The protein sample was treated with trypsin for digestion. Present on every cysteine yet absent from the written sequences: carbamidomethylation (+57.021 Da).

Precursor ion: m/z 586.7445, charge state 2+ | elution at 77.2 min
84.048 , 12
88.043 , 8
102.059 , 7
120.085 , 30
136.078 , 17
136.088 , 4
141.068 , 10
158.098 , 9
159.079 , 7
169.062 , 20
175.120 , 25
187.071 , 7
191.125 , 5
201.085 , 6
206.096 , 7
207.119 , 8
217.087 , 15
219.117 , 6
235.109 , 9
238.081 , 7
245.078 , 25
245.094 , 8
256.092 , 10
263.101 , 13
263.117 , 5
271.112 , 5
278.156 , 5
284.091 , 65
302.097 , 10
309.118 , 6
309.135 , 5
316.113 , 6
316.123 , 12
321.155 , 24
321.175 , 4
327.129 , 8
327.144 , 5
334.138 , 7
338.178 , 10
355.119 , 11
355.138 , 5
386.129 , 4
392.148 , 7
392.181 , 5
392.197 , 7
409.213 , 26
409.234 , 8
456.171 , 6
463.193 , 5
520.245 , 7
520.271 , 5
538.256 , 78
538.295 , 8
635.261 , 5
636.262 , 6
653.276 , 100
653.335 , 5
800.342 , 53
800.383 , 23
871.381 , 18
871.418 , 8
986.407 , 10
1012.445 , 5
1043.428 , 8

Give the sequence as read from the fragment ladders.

Charge 2+ and m/z 586.7445 put the neutral mass of the precursor at 1171.474 Da.

y-ion series, C-terminus onward, starting at 19.018 (water plus a proton):
y1 175.120: +156.102 = R
y2 338.178: +163.058 = Y
y3 409.213: +71.035 = A
y4 538.256: +129.043 = E
y5 653.276: +115.020 = D
y6 800.342: +147.066 = F
y7 871.381: +71.039 = A
y8 986.407: +115.026 = D
y9 1043.428: +57.021 = G
Mass difference, last y ion to MH+: 129.05 = E

b ions: N-terminus first, starting mass one proton (1.007):
b 187.071: +186.064 = a gap (could be W, or A + D, or E + G, in either order)
b 302.097: +115.026 = D

The peptide in the match is EGDAFDEAYR, at 1171.478 Da by calculation.

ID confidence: 0.99
Annotation: y5+ (653.276), y4+ (538.256), y6+ (800.342), y3+ (409.213), y1+ (175.120), y2-NH3+ (321.155), b2-H2O+ (169.062), y7+ (871.381), FD internal (263.101), b4-H2O+ (355.119), y2+ (338.178), y8+ (986.407), b3+ (302.097), y9+ (1043.428), b2+ (187.071), DAF internal (334.138), y4-H2O+ (520.245), EA internal (201.085), y5-NH3+ (636.262), y5-H2O+ (635.261), y5++ (327.144), y3-NH3+ (392.181)